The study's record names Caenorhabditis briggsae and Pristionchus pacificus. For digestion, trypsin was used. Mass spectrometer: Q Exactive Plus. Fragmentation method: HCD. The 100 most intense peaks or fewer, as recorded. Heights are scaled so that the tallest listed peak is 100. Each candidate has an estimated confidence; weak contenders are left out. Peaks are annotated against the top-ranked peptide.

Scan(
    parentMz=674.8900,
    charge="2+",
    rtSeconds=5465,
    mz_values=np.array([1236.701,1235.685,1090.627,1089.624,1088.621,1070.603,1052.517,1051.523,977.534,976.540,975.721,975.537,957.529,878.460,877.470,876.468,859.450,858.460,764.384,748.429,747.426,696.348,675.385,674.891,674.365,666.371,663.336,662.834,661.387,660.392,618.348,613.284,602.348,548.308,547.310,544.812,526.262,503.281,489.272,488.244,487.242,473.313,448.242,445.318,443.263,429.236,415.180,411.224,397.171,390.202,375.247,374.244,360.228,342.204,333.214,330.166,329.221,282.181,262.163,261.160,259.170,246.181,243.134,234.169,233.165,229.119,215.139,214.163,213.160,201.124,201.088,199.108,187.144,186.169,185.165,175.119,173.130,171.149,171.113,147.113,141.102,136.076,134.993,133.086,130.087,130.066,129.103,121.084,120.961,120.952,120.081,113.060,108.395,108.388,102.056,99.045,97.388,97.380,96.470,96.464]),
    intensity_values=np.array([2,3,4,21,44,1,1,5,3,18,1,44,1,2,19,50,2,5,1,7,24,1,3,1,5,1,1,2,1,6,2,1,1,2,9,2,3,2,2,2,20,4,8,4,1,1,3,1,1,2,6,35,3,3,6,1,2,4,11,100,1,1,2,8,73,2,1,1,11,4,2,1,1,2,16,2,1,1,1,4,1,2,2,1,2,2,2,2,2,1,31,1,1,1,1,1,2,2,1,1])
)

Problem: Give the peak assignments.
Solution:
147.11: y1 +K
246.18: y2 +V
333.21: y3 +S
448.24: y4 +D
547.31: y5 +V
660.39: y6 +I
747.43: y7 +S
876.47: y8 +E
975.54: y9 +V
1088.62: y10 +L
544.81: y10++
1235.69: y11 +F
618.35: y11++
261.16: b2 +LF
374.24: b3 +L
473.31: b4 +V
129.10: y1-H2O
130.09: y1-NH3
858.46: y8-H2O
957.53: y9-H2O
1070.60: y10-H2O
233.17: a2
445.32: a4
666.37: prec-NH3++
674.89: prec++
173.13: int SI-CO
185.17: int LV-CO
201.12: int SI
213.16: int LV
229.12: int VE
330.17: int ESI
342.20: int LVE
360.23: int FLV
429.24: int LVES
489.27: int FLVE
102.06: E immonium
120.08: F immonium
121.08: F immonium isotope
186.17: int LV-CO isotope
214.16: int LV isotope
234.17: a2 isotope
262.16: b2 isotope
375.25: b3 isotope
548.31: y5 isotope
748.43: y7 isotope
877.47: y8 isotope
976.54: y9 isotope
1089.62: y10 isotope
1090.63: y10 2nd isotope

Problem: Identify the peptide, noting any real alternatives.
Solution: LFLVESIVDSVK (0.99)

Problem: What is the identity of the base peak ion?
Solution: Peak at m/z 261.160, assigned b2: the first 2 residues (LF), charge 1+.